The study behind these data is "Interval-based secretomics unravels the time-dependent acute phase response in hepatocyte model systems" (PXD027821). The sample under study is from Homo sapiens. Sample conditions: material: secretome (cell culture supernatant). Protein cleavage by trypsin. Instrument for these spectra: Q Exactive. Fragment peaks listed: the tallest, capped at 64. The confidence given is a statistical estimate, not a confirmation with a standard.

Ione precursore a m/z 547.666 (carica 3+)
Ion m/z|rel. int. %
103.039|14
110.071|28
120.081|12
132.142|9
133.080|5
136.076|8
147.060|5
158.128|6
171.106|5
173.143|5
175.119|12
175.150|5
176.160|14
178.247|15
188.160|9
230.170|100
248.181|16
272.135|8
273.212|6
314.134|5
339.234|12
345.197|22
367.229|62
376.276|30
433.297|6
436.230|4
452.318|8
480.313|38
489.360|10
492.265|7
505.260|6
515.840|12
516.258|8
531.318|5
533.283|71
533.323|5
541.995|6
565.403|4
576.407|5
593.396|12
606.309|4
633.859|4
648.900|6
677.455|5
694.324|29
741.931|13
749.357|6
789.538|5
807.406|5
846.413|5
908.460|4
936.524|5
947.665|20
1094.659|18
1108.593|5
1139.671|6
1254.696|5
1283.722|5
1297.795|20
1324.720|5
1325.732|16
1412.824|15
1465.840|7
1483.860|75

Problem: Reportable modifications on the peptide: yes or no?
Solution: Yes (a TMT 6/10/11-plex tag on the N-terminus, a TMT 6/10/11-plex tag on K7 and a TMT 6/10/11-plex tag on K8).

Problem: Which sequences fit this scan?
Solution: (+229.16)-DFSDITK(+229.16)K(+229.16)
Estimated confidence: 99%

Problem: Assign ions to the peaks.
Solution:
376.276  y1
947.665  y4
648.900  y7(2+)
345.197  b1
492.265  b2
694.324  b4
807.406  b5
908.460  b6
541.995  parent-NH3(3+)
120.081  imm. F
230.170  tag ion

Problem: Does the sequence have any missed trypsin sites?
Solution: Total missed: 1 (after K7).

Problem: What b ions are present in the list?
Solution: b1, b2, b4, b5 and b6.